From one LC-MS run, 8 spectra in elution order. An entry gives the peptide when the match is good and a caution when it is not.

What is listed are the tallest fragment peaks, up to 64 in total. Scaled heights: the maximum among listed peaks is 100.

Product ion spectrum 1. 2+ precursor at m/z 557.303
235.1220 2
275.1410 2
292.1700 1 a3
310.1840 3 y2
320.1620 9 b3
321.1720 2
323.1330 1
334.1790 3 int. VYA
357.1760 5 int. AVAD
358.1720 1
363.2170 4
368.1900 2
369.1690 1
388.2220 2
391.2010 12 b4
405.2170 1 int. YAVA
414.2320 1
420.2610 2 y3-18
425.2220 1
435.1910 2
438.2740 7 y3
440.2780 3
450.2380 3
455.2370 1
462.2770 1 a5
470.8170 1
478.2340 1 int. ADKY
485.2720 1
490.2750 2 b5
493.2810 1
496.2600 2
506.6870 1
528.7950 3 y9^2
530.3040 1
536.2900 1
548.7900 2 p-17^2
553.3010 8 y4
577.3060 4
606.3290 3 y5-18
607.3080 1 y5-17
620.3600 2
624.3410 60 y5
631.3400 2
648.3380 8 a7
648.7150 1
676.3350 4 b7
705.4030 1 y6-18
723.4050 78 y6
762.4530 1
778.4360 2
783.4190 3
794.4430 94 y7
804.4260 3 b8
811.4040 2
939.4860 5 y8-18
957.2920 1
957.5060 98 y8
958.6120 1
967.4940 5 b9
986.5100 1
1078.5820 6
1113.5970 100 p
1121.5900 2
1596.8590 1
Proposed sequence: GVYAVADKYK
Probability correct: 99%
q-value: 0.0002

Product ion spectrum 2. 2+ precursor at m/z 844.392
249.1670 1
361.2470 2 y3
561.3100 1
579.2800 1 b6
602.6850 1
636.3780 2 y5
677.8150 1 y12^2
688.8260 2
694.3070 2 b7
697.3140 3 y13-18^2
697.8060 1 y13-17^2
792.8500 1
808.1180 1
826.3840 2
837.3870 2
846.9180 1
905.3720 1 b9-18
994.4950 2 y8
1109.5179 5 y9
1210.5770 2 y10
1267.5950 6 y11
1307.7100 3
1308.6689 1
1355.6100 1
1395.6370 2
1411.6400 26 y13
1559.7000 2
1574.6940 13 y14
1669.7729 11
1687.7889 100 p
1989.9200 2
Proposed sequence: IYGSGTDNN(deam)EQFTLK
Probability correct: 50%
Also possible: IYGSGTDN(deam)NEQFTLK [40%]
Same sequence; the site is what is uncertain.

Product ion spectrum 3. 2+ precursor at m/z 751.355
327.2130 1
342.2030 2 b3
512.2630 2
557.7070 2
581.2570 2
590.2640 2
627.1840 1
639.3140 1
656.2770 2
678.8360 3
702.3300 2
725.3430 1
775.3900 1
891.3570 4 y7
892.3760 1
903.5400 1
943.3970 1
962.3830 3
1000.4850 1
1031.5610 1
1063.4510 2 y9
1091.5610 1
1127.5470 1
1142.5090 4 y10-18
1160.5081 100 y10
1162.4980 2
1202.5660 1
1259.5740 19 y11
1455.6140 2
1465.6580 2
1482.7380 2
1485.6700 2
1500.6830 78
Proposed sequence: EIVPTAYM(ox)YAN(deam)GR
Probability correct: 65%

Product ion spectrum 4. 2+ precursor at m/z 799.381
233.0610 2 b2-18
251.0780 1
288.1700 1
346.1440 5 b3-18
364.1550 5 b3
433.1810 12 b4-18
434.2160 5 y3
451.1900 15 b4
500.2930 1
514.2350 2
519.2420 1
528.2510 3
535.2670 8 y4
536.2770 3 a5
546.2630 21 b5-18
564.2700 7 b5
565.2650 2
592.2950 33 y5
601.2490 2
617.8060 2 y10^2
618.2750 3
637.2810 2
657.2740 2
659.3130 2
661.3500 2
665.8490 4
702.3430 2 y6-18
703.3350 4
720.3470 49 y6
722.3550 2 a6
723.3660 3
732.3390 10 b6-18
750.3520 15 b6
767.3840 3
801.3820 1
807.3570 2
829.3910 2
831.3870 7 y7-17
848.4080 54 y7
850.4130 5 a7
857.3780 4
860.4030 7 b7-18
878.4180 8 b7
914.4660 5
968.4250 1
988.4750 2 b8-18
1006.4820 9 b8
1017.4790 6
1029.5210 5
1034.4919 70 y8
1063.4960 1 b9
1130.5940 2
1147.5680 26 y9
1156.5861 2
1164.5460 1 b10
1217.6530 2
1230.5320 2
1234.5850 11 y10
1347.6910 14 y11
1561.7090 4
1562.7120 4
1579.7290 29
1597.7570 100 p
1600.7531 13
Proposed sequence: M(diox)SLSLWQQGTC(cam)VR
Probability correct: 90%
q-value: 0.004

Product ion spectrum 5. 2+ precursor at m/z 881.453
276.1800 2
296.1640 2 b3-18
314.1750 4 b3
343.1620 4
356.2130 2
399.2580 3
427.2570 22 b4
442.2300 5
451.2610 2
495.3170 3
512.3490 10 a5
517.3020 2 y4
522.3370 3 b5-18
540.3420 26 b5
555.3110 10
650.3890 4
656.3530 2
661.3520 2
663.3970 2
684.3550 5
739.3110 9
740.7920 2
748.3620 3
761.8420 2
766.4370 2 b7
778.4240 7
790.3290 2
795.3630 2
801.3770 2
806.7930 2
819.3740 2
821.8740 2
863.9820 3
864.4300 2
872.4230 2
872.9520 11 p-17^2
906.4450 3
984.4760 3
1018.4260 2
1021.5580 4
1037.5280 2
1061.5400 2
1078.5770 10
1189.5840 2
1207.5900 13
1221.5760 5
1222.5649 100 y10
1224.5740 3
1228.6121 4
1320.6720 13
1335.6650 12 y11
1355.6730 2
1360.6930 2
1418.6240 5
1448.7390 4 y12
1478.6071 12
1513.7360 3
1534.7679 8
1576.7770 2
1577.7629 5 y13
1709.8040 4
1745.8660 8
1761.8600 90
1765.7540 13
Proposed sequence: LAELLPEDYSNLQQ(deam)K
Probability correct: 45%
Also possible: LAELLPEDYSNLQ(deam)QK [40%]
Same sequence; the site is what is uncertain.

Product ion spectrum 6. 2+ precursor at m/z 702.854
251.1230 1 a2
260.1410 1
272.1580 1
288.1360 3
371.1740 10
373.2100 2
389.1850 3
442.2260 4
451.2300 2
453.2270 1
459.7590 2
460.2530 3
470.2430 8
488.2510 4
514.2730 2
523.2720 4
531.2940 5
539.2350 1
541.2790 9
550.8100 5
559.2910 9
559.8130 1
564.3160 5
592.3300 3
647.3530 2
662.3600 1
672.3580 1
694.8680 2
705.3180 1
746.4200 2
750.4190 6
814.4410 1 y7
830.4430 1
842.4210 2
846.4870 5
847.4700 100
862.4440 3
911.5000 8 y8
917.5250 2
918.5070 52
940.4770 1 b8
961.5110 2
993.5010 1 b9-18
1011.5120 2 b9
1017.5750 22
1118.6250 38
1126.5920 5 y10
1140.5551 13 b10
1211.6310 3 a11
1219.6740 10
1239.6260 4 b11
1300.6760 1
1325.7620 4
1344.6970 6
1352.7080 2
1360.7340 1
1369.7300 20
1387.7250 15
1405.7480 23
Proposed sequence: FMSQPLHVAEVF
Probability correct: 90%
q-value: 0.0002

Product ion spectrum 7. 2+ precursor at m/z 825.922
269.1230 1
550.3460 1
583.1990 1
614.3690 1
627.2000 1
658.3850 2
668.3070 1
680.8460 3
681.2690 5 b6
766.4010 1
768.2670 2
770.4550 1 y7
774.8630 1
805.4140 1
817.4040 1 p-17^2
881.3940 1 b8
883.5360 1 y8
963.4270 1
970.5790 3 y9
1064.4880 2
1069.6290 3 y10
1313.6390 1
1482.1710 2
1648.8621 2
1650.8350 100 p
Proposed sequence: C(pyrocam)VDSHVSLLPNISAR
Probability correct: 35%

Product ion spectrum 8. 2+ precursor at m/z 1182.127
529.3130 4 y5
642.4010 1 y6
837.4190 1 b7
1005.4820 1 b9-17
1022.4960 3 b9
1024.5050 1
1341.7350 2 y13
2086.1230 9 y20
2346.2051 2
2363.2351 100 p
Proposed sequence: NYPSYVLNAPATEVTTLPSGLR
Probability correct: 60%

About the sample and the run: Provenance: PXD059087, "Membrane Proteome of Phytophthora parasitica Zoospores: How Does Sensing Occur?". The analysed material came from Phytophthora nicotianae. Conditions of this sample: material: zoospore flagella membrane fraction; time: zoospore stage; medium: V8 liquid medium, then 2% water agar for 7 days, zoospores released in water; extract: membrane-enriched (Mem-PER), SDS-PAGE gel band in-gel tryptic digest. enzyme=trypsin. Recorded on timsTOF Pro.